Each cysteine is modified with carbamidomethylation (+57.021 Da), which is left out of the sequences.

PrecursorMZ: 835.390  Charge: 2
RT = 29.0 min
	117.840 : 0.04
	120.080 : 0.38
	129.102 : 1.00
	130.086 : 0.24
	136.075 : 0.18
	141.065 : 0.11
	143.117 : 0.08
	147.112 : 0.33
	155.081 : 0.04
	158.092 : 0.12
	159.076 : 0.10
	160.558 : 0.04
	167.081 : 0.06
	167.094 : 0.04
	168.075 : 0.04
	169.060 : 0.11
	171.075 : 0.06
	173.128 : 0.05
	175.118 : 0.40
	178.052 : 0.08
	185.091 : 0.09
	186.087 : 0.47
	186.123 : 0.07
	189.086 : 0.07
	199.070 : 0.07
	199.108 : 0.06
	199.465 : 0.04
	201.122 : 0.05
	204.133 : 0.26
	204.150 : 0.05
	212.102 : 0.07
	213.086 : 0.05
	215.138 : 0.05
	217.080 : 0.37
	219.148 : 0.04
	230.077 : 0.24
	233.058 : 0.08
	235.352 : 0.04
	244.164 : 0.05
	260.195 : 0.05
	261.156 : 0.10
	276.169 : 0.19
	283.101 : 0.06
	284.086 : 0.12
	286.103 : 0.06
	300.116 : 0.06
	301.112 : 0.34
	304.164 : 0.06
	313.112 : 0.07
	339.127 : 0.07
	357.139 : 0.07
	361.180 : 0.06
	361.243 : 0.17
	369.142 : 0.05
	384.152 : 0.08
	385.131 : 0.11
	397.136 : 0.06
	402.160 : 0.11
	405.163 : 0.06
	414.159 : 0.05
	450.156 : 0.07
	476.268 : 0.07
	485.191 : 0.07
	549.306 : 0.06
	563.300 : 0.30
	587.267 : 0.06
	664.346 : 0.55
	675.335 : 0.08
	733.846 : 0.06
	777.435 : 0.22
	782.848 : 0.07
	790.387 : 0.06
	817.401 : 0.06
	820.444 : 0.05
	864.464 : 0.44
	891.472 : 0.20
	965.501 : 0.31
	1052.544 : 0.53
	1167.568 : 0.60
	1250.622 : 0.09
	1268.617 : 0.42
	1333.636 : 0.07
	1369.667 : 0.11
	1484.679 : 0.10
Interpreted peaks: 129.102 [y1-H2O] | 130.086 [y1-NH3] | 147.112 [y1] | 158.092 [a2] | 168.075 [b2-H2O] | 169.060 [b2-NH3] | 171.075 [int ST-H2O] | 173.128 [int SI-CO] | 186.087 [b2] | 189.086 [int ST] | 199.070 [int DT-H2O] | 201.122 [int SI] | 215.138 [int IT] | 217.080 [int DT] | 230.077 [int ND] | 260.195 [y2] | 283.101 [b3-H2O] | 284.086 [b3-NH3] | 301.112 [b3] | 361.243 [y3] | 384.152 [b4-H2O] | 385.131 [b4-NH3] | 402.160 [b4] | 476.268 [y4] | 485.191 [b5-H2O] | 563.300 [y5] | 664.346 [y6] | 733.846 [y14-H2O++] | 777.435 [y7] | 864.464 [y8] | 965.501 [y9] | 1052.544 [y10] | 1167.568 [y11] | 1250.622 [y12-H2O] | 1268.617 [y12] | 1369.667 [y13] | 1484.679 [y14]
Candidate sequences:
1) ANDTTDSTSITSDTIK, 99%
Elemental formula: C66H112N18O32; Calculated mass: 1668.7690 Da; Bond coverage: 14 of 15; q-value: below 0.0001

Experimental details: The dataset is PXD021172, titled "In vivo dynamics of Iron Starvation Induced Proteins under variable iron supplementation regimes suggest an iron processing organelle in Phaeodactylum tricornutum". The sample under study is from Phaeodactylum tricornutum. Cells grown in Mf medium, then 3 days iron-deficient ± 1 µM Ga(III)-DFCH; sonication with digitonin, acetone precipitation, trypsin digestion, ZipTip desalting; nanoLC C18 50 cm, 2 h gradient, Q Exactive Plus, HCD Top20 DDA. Sample conditions: material: cells. Cleaved with trypsin. Recorded on Q Exactive Plus.